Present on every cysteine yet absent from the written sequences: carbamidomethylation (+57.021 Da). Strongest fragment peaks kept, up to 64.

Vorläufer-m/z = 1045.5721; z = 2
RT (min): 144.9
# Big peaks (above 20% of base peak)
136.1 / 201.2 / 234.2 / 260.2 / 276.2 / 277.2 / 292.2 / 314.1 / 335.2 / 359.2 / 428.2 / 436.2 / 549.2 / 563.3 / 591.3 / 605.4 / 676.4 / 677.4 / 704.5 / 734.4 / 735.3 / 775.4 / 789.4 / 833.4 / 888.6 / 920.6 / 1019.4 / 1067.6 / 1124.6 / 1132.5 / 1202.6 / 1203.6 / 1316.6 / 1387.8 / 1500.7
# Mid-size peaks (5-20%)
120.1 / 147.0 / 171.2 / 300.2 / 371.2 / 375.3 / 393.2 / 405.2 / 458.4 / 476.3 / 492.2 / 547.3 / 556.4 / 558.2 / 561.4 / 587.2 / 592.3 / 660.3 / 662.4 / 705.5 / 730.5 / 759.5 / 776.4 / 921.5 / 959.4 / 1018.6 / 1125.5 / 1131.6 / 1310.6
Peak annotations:
147.0,y_1 +K
260.2,y_2 +I
359.2,y_3 +V
458.4,y_4 +V
587.2,y_5 +E
789.4,y_7 +TT
1018.6,y_9 +ND
1131.6,y_10 +L
1202.6,y_11 +A
171.2,b_2 +VA
300.2,b_3 +E
371.2,b_4 +A
428.2,b_5 +G
591.3,b_6 +Y
704.5,b_7 +I
775.4,b_8 +A
888.6,b_9 +I
959.4,b_10 +A
563.3,a_6
676.4,a_7
136.1,immonium Y
592.3,b_6 iso1
776.4,b_8 iso1
First choice: VAEAGYIAIALNDTTEVVIK 0.99
Mods: none; Elemental formula: C94H156N22O31; Theoretical neutral mass: 2089.1307 Da; Error: -0.5 ppm; Matched intensity: 37%; Residues whose order the peaks leave open: V1-A2, N12-D13

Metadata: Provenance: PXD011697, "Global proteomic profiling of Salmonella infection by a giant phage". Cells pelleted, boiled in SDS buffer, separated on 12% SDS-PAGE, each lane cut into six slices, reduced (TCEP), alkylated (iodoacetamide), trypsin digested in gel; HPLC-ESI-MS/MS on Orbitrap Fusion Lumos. Experimental condition: organism: Salmonella enterica serovar Typhimurium; material: cells; medium: M9CA medium with glucose. Proteolysis was carried out with trypsin. Mass spectrometer used: Orbitrap Fusion Lumos. MS2 resolution: low (0.5 m/z tolerance).